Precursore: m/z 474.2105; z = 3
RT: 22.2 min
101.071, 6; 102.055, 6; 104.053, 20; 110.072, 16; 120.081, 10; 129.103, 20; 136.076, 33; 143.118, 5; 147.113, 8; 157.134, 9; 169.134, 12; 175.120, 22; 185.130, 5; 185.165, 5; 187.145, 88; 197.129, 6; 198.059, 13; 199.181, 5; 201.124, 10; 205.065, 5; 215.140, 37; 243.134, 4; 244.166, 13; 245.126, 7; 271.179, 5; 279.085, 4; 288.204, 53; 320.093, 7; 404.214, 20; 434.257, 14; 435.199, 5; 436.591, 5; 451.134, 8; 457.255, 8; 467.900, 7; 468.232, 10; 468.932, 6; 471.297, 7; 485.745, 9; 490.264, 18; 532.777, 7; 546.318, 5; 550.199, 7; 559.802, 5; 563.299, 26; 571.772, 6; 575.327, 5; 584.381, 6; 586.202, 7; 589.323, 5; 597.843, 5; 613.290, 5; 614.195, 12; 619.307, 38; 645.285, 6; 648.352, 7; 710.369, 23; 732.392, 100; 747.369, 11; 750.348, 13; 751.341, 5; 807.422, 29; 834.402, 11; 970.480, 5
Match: MM(ox)GDYPFEMRK
Chance of being right: 0.75
Alternatives: M(ox)MGDYPFEMRK - 0.25
Protein match: Glycolate oxidase iron-sulfur subunit (DVU_3028, Q726S8) | Residues: 268-278
Fragment ions (best match): 136.076 immonium Y | 807.422 y6+ | 563.299 y4+ | 710.369 y5+ | 129.103 y1-H2O+ | 104.053 immonium M | 404.214 y6++ | 434.257 y3+ | 614.195 b5+ | 120.081 immonium F | 485.745 y7++ | 147.113 y1+ | 451.134 b4+ | 550.199 b5-CH4SO+ | 320.093 int M(ox)GD | 586.202 a5+ | 571.772 y9++ | 645.285 y10++ | 102.055 immonium E | 970.480 y7+ | 613.290 y10-CH4SO++ | 279.085 b2+

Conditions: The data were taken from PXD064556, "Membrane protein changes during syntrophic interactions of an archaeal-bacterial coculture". Organisms in this study: Nitratidesulfovibrio vulgaris str. Hildenborough and Methanococcus maripaludis S2. Protease: trypsin. Instrument used: Orbitrap Exploris 480. Fragmentation used: HCD.